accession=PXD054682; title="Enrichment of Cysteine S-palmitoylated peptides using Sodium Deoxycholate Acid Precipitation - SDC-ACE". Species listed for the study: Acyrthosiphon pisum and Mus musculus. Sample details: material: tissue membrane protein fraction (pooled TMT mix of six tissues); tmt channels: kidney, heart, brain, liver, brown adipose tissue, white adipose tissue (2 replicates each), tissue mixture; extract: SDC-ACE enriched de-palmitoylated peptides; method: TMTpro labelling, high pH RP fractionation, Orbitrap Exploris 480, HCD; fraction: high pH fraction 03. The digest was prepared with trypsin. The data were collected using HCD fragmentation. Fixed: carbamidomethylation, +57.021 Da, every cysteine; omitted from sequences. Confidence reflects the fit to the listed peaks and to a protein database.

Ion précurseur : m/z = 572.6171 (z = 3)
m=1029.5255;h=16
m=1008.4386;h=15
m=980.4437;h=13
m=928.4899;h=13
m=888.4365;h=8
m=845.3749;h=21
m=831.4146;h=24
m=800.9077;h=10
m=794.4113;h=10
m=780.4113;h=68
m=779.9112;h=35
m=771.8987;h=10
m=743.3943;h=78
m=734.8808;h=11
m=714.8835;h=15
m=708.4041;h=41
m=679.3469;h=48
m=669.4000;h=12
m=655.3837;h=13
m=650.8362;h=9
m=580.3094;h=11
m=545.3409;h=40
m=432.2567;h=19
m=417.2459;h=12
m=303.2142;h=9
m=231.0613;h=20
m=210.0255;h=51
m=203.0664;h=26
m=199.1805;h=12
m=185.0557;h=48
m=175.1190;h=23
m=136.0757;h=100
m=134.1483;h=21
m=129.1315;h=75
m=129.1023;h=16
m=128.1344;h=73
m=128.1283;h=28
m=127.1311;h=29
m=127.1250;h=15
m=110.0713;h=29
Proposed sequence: DDGGSRVTGYYIERK
Assignment confidence: firm, 99%
Other contenders: none
From protein: Titin (Ttn, A2ASS6); Taxon: Mus musculus; Stretches of unproven order: G4-T8, R14-K15
Ion assignments: 129.1023 [y1-H2O], 136.0757 [Y immonium], 203.0664 [a2], 231.0613 [b2], 303.2142 [y2], 432.2567 [y3], 545.3409 [y4], 708.4041 [y5], 714.8835 [y12++], 734.8808 [y13-NH3++], 743.3943 [y13++], 800.9077 [y14++], 845.3749 [b9], 928.4899 [y7], 980.4437 [a10], 1008.4386 [b10]